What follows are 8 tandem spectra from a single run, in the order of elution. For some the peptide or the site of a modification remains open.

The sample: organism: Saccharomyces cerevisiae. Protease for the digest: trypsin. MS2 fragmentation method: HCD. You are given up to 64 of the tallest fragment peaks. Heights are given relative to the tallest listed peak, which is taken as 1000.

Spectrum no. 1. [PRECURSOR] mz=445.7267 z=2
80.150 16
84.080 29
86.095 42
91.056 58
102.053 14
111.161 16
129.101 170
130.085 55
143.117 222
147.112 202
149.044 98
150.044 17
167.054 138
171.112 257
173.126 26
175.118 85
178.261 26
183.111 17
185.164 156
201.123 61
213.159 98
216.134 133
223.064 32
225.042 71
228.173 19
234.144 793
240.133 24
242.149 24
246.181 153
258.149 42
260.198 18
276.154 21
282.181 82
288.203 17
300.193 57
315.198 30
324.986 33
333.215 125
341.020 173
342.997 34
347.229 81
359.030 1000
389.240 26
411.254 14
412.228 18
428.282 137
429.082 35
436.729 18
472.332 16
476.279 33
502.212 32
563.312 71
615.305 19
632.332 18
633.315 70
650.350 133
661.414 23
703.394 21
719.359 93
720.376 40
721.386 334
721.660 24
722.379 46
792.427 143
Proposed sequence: PETSSIEK
Confidence: very weak, 35%
Other candidates: KEDELEK, very weak, 15%
Fragment matches (first sequence): 84.080 = immonium K-NH3, 86.095 = immonium L/I, 129.101 = y1-H2O, 130.085 = y1-NH3, 147.112 = y1, 258.149 = y2-H2O, 276.154 = y2, 389.240 = y3, 436.729 = precursor-H2O++, 476.279 = y4, 502.212 = b5, 563.312 = y5, 615.305 = b6

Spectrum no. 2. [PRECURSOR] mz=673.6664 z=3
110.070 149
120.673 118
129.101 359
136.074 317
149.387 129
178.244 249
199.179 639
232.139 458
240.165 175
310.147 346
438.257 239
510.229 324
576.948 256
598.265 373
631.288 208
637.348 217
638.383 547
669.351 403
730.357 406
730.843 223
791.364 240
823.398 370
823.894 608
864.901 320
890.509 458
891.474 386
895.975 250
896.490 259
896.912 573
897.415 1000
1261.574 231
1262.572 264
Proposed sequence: LLM[Oxidation]ADVVHDEELKYN[Deamidated]GR
Confidence: strong, 90%
Chemical formula: C87H139N23O30S
Monoisotopic mass: 2017.9779 Da
Bond coverage: 6 of 16
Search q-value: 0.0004
Fragment matches: 110.070 = immonium H, 136.074 = immonium Y, 199.179 = a2, 232.139 = y2, 510.229 = y4, 631.288 = y10++, 730.357 = y12++, 823.398 = y14++, 823.894 = y14++ isotope, 896.912 = y15++, 897.415 = y15++ isotope, 1261.574 = y10, 1262.572 = y10 isotope

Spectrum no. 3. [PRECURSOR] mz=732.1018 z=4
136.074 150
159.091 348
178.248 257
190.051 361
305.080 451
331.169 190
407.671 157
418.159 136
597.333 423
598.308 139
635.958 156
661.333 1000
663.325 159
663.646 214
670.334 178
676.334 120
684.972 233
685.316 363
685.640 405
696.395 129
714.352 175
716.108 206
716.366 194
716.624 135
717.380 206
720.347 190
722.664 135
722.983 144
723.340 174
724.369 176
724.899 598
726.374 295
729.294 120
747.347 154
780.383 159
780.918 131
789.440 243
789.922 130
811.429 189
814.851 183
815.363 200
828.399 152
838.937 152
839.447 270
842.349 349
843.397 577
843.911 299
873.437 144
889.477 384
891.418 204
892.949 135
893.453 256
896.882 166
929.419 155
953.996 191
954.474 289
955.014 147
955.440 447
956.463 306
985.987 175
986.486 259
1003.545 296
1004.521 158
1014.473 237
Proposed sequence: TM[Oxidation]NHNDLIWVHDYHLMLVPEM[Dioxidation]LR
Confidence: very weak, 30%
Fragment matches: 136.074 = immonium Y, 159.091 = immonium W, 635.958 = b15+++, 716.108 = precursor-CH4SO++++, 717.380 = y11++, 842.349 = b7, 843.397 = y13++, 889.477 = y7, 892.949 = y14++, 893.453 = y14++ isotope, 896.882 = b14++, 955.440 = b8, 985.987 = y15++, 986.486 = y15++ isotope

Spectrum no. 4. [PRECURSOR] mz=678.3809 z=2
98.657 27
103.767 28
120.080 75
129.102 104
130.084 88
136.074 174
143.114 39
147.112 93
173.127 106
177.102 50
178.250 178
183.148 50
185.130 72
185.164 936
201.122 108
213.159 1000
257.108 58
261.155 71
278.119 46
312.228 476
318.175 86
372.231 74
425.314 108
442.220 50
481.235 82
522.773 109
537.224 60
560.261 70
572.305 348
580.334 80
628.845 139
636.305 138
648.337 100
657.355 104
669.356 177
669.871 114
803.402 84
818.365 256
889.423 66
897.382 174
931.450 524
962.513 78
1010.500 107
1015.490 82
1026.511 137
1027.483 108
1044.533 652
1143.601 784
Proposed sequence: VIVILTDVYGNK with a sodium ion in place of a proton (+21.982 Da) (unlocalised)
Confidence: strong, 90%
Fragment matches: 129.102 = y1-H2O, 130.084 = y1-NH3, 136.074 = immonium Y, 147.112 = y1, 185.164 = a2, 213.159 = b2, 261.155 = y2, 312.228 = b3, 318.175 = y3, 425.314 = b4, 481.235 = y4, 522.773 = y9++, 572.305 = y10++, 628.845 = y11++, 669.871 = precursor-NH3++, 818.365 = y7, 931.450 = y8, 1044.533 = y9, 1143.601 = y10

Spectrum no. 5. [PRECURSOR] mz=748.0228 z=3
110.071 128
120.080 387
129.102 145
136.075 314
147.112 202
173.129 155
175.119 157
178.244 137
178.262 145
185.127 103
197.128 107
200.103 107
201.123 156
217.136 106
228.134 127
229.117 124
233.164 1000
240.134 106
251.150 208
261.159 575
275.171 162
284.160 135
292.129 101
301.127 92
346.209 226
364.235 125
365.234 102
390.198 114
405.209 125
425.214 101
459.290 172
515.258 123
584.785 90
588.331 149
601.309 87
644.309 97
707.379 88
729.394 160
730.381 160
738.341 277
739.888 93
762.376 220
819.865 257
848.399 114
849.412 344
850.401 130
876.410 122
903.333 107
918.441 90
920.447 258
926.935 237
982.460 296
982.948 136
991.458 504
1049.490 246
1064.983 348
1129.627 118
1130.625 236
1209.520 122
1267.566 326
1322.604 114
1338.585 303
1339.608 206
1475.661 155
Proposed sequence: IFETIYHASMEASC[+71.0371]ELAQK
Confidence: strong, 90%
Fragment matches: 110.071 = immonium H, 120.080 = immonium F, 129.102 = y1-H2O, 136.075 = immonium Y, 147.112 = y1, 185.127 = int LA, 200.103 = int AQ, 233.164 = a2, 261.159 = b2, 275.171 = y2, 301.127 = int YH, 346.209 = y3, 390.198 = b3, 425.214 = y7++, 459.290 = y4, 515.258 = int TIYH, 588.331 = y5, 738.341 = y13++, 762.376 = y6, 819.865 = y14++, 849.412 = y7, 876.410 = y15++, 920.447 = y8, 926.935 = y16++, 982.460 = y17-H2O++, 982.948 = y17-NH3++, 991.458 = y17++, 1049.490 = y9, 1064.983 = y18++, 1267.566 = y11, 1322.604 = b11, 1338.585 = y12, 1475.661 = y13

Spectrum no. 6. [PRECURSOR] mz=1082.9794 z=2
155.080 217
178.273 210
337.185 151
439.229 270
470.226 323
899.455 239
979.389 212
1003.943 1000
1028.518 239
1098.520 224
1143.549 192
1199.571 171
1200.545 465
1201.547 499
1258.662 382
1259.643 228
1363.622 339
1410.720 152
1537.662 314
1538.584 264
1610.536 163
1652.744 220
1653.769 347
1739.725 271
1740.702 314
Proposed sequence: SAPGLSDC[+71.0371]YGDEFEALYTR
Confidence: strong, 90%
Fragment matches: 155.080 = int PG, 439.229 = y3, 470.226 = int PGLSD, 899.455 = y7, 1003.943 = y17++, 1028.518 = y8, 1143.549 = y9, 1200.545 = y10, 1201.547 = y10 isotope, 1363.622 = y11, 1537.662 = y12, 1739.725 = y14

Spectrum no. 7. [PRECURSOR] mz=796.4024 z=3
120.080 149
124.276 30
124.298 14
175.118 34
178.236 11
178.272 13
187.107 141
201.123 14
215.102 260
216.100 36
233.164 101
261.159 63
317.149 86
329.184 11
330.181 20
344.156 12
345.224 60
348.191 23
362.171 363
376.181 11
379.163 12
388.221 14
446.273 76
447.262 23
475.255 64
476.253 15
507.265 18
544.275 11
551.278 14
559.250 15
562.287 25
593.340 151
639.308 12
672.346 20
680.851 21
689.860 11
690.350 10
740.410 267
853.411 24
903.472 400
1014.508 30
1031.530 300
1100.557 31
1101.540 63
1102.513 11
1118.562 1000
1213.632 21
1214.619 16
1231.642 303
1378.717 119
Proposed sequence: KSNVNDNGVNLEKQVANDVNSK as its M+1 isotope
Confidence: weak, 40%
Other candidates: KSNVN[Deamidated]DNGVNLEKQVANDVNSK, very weak, 10%; KSNVNDN[Deamidated]GVNLEKQVANDVNSK, very weak, 5%
Fragment matches (first sequence): 330.181 = b3, 348.191 = y3, 447.262 = y4, 544.275 = y5-H2O, 562.287 = y5, 1213.632 = y11-H2O, 1214.619 = y11-NH3, 1231.642 = y11

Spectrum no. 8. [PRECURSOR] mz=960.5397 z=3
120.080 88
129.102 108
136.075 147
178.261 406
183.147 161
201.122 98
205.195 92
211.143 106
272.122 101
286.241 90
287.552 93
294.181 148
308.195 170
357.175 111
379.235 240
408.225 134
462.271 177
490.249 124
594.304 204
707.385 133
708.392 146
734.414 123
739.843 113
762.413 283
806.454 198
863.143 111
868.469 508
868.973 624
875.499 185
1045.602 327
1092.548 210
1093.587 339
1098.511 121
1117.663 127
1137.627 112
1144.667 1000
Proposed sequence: PLLETAHILGVPPLATYSSLVLWNFK
Confidence: strong, 90%
Chemical formula: C139H215N31O35
Monoisotopic mass: 2878.5997 Da
Bond coverage: 11 of 25
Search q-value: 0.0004
Fragment matches: 120.080 = immonium F, 129.102 = y1-H2O, 136.075 = immonium Y, 183.147 = a2, 201.122 = int SL, 211.143 = b2, 294.181 = y2, 308.195 = int PPL, 379.235 = int PPLA, 408.225 = y3, 594.304 = y4, 707.385 = y5, 734.414 = a7, 762.413 = b7, 806.454 = y6, 868.469 = y15++, 868.973 = y15++ isotope, 875.499 = b8, 1045.602 = b10, 1093.587 = y9, 1144.667 = b11